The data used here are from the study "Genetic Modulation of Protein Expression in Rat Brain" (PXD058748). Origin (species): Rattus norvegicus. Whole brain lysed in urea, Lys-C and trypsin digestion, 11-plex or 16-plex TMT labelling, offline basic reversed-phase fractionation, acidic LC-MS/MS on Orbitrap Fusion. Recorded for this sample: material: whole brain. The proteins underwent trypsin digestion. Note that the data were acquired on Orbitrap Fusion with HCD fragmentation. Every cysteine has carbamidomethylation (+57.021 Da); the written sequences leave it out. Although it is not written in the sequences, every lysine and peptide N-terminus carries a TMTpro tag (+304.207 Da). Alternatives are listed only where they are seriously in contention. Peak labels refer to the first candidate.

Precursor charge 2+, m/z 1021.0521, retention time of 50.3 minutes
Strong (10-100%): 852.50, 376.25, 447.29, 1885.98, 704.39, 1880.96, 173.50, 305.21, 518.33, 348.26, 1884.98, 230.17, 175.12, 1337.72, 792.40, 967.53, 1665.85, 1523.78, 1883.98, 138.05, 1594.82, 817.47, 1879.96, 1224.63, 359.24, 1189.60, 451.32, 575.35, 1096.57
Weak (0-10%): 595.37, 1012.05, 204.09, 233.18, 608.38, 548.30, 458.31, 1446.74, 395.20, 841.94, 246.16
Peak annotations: 175.12 = y(1) +R; 246.16 = y(2) +A; 359.24 = y(3) +L; 458.31 = y(4) +V; 595.37 = y(5) +H; 852.50 = y(8) +SGL; 967.53 = y(9) +D; 1096.57 = y(10) +E; 1224.63 = y(11) +Q; 1337.72 = y(12) +L; 1523.78 = y(14) +GE; 1594.82 = y(15) +A; 1665.85 = y(16) +A; 376.25 = b(1) +A; 447.29 = b(2) +A; 518.33 = b(3) +A; 575.35 = b(4) +G; 704.39 = b(5) +E; 817.47 = b(6) +L; 1189.60 = b(9) +QED; 1446.74 = b(12) +SGL; 792.40 = b(13)²⁺ +H; 841.94 = b(14)²⁺ +V; 348.26 = a(1); 1012.05 = prec-H2O²⁺; 395.20 = internal SGLH; 305.21 = whole tag
Peptide: AAAGELQEDSGLHVLAR
Estimated confidence: 99%
Other candidates: none in contention
Share of listed intensity explained: 71%; Source protein: EF-hand domain-containing protein D2 (Efhd2, Q4FZY0); Protein positions: 159-175; Taxon: Rattus norvegicus; Order taken from the database: S10-L12